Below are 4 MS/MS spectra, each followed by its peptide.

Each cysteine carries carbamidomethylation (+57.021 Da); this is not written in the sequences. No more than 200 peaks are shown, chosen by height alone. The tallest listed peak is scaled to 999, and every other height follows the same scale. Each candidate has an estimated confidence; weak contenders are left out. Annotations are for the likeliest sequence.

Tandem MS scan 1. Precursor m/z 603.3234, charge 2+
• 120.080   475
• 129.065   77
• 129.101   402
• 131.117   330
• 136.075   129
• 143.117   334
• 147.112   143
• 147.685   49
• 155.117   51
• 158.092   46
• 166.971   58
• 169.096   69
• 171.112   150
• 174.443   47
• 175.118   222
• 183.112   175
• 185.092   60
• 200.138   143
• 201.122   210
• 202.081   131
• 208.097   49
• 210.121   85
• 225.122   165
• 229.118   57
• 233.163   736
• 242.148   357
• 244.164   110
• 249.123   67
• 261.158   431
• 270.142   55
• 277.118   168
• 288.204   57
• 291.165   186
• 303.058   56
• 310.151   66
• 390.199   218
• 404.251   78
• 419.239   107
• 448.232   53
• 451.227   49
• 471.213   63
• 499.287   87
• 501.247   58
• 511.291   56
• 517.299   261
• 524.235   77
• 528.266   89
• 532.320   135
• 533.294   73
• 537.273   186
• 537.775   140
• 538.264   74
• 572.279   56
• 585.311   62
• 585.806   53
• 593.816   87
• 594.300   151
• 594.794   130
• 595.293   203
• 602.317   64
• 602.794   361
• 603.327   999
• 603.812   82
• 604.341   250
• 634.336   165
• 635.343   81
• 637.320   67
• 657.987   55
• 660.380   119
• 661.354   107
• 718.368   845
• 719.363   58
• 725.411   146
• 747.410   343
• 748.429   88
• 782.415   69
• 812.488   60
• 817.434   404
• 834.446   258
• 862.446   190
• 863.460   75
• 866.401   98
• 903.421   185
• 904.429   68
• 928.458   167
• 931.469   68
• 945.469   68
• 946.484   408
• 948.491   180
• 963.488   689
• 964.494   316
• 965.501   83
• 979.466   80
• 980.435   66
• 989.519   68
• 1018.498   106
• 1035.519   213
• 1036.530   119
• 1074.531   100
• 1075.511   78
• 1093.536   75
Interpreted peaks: a2 at 143.117, y1-NH3 at 158.092, b2 at 171.112, y1 at 175.118, y2 at 288.204, y3 at 419.239, y4 at 532.320, precursor-H2O++ at 594.300, precursor-NH3++ at 594.794, y5 at 660.380, y6 at 747.410, y7-NH3 at 817.434, y7 at 834.446, y8-NH3 at 931.469, y8 at 948.491, y9-NH3 at 1018.498, y9 at 1035.519, y9 isotope at 1036.530
Sequences that fit:
1. GLSNSSQIMIR (90%)

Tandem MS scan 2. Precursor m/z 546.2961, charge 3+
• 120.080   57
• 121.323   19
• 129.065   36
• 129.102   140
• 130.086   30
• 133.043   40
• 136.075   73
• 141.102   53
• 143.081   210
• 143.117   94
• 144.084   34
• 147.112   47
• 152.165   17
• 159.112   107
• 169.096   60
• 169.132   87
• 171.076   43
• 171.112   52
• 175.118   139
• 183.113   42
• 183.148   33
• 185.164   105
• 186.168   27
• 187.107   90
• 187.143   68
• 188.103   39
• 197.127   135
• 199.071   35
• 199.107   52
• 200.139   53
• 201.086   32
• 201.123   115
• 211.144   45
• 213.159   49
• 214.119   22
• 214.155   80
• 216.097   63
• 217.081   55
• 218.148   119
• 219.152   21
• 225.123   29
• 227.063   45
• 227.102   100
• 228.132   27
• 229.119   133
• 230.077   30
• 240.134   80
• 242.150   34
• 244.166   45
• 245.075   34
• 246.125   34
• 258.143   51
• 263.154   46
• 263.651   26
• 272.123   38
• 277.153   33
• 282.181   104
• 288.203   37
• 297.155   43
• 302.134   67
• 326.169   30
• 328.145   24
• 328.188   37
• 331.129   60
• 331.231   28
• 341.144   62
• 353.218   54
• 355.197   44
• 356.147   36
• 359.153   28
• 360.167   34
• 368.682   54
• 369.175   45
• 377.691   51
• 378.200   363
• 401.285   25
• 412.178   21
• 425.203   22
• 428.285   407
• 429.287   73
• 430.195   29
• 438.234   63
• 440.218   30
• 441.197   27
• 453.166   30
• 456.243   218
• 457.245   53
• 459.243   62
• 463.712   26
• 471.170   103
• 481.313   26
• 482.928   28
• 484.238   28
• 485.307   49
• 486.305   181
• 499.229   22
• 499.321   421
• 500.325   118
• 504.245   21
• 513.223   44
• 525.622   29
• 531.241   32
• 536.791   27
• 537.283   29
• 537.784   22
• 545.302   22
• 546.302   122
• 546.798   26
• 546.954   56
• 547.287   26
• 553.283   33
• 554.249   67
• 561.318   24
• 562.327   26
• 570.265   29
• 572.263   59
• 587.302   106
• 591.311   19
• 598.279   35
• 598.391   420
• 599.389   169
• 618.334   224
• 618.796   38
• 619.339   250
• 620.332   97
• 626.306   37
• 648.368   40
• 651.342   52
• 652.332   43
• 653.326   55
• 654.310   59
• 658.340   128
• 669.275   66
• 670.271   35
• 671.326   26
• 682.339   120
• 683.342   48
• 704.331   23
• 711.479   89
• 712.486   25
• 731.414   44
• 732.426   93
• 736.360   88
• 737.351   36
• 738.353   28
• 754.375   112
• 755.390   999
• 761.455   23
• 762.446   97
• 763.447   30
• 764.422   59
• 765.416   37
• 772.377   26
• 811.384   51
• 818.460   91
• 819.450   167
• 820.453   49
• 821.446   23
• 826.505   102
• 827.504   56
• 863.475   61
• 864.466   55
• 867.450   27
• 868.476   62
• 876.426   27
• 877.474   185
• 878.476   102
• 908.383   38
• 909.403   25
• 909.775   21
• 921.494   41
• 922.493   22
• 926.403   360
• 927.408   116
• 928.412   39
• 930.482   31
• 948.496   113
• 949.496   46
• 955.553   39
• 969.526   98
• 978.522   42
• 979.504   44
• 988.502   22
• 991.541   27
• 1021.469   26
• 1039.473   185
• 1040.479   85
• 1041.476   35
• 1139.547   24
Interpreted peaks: y1-H2O at 129.102, y1-NH3 at 130.086, y1 at 147.112, b3-H2O++ at 169.096, y2-H2O at 200.139, y2-NH3 at 201.123, y2 at 218.148, y2 isotope at 219.152, b2-H2O at 240.134, b2 at 258.143, b5++ at 277.153, int. APL at 282.181, int. DLV at 328.188, y3 at 331.231, int. APLA at 353.218, b3 at 355.197, int. PEE at 356.147, int. EPTP at 425.203, y4 at 428.285, y4 isotope at 429.287, b4-H2O at 438.234, b4 at 456.243, b4 isotope at 457.245, b8++ at 463.712, int. PEED at 471.170, y5 at 499.321, y5 isotope at 500.325, y11++ at 591.311, y6 at 598.391, y6 isotope at 599.389, int. PTPEED at 669.275, b6 at 682.339, b6 isotope at 683.342, y7 at 711.479, y7 isotope at 712.486, b7 at 811.384, y8 at 826.505, y8 isotope at 827.504, b8-H2O at 908.383, b8 at 926.403, b8 isotope at 927.408, b8 2nd isotope at 928.412, y9 at 955.553, b9-H2O at 1021.469, b9 at 1039.473, b9 isotope at 1040.479, b9 2nd isotope at 1041.476
Sequences that fit:
1. KEPTPEEDLVAPLAK (99%)

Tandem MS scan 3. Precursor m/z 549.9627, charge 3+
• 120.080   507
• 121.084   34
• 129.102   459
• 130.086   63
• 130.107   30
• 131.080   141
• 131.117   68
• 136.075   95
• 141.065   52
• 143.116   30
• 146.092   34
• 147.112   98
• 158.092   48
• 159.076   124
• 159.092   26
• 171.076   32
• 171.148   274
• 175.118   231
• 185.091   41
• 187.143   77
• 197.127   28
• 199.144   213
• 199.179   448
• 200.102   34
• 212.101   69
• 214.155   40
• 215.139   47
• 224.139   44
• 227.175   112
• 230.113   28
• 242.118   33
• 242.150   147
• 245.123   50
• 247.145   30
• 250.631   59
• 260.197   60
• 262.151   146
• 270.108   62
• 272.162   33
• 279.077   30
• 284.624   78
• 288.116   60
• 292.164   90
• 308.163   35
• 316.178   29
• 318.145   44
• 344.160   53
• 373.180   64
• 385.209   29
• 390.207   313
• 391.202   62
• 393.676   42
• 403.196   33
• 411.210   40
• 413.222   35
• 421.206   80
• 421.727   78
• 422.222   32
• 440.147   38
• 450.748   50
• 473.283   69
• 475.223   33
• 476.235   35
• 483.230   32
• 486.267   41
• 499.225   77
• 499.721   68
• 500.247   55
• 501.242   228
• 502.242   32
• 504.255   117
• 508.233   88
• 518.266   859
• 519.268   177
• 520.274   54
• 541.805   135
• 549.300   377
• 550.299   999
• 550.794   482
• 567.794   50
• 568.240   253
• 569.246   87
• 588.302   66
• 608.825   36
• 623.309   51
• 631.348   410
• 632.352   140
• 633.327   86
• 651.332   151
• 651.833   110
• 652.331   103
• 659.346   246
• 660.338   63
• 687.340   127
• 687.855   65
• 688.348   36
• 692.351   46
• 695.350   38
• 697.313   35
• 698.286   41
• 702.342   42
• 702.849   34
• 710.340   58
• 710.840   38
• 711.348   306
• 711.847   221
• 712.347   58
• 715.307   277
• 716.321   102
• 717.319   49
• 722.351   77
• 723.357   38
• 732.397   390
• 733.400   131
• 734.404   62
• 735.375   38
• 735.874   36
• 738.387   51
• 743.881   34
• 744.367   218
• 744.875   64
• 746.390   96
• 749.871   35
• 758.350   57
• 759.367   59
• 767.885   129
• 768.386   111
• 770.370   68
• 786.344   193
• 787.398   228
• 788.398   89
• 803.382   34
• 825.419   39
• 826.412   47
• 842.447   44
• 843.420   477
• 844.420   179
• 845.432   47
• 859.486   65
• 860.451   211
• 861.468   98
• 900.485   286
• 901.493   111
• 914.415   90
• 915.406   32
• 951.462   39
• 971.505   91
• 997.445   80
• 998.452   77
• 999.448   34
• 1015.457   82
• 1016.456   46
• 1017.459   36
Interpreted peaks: y1-H2O at 129.102, y1-NH3 at 130.086, y1-H2O isotope at 130.107, immonium Y at 136.075, y1 at 147.112, a2 at 199.179, b2 at 227.175, y2 at 260.197, int. GTE-H2O at 270.108, int. LGT at 272.162, int. GTE at 288.116, y5++ at 316.178, int. EYK-H2O at 403.196, int. EYK at 421.206, y8++ at 486.267, y9++ at 567.794, y10-H2O++ at 623.309, y5 at 631.348, y5 isotope at 632.352, b6-H2O at 659.346, int. PDNQEI at 697.313, y12-H2O++ at 702.342, y12-H2O++ isotope at 702.849, y12++ at 711.348, y12++ isotope at 711.847, y12++ 2nd isotope at 712.347, y13-NH3++ at 759.367, y13++ at 767.885, y13++ isotope at 768.386, y7-H2O at 825.419, y7 at 843.420, y7 isotope at 844.420, y8 at 971.505
Sequences that fit:
1. ILGTEYKPDNQEIK (90%)

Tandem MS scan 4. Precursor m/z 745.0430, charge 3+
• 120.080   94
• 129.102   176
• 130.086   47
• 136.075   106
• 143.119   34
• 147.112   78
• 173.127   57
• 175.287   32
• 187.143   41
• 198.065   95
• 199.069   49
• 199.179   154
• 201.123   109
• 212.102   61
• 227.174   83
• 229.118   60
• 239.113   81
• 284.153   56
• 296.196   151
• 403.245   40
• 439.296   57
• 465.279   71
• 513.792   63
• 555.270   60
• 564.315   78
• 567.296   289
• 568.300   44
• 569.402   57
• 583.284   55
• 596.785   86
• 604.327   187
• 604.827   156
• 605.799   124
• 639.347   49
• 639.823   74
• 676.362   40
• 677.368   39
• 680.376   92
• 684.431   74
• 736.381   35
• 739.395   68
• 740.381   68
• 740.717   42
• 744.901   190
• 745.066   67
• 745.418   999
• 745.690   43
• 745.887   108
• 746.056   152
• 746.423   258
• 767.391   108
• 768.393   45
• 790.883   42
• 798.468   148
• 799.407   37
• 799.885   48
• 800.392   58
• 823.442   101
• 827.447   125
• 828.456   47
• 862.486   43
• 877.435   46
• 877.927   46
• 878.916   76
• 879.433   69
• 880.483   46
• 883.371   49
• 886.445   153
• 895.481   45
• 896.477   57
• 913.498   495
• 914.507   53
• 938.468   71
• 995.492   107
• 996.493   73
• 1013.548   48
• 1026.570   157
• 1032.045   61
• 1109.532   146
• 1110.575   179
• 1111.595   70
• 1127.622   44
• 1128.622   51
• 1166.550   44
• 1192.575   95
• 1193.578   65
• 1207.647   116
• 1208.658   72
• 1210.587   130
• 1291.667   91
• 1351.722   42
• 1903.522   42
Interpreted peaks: immonium F at 120.080, immonium Y at 136.075, a2 at 173.127, b2 at 201.123, y5++ at 284.153, b3-H2O at 296.196, y5 at 567.296, y5 isotope at 568.300, y11++ at 604.327, y11++ isotope at 604.827, y13++ at 676.362, y6 at 680.376, y15-H2O++ at 790.883, y15++ at 799.885, y15++ isotope at 800.392, y7 at 827.447, y7 isotope at 828.456, y17++ at 878.916, y9 at 1013.548, y11 at 1207.647, y11 isotope at 1208.658, y13 at 1351.722
Sequences that fit:
1. LSIYSACSSGPPSVFLPHGTR (90%)

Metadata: This sample is of Caenorhabditis elegans origin. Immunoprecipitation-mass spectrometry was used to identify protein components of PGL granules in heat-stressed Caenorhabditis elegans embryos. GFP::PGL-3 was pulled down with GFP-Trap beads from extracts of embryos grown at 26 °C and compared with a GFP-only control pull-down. Experimental condition: material: embryos; treatment: heat stress (26 °C); extract: GFP-Trap immunoprecipitation. The proteins had been digested by trypsin. Instrument: Orbitrap Exploris 480; fragmentation: HCD.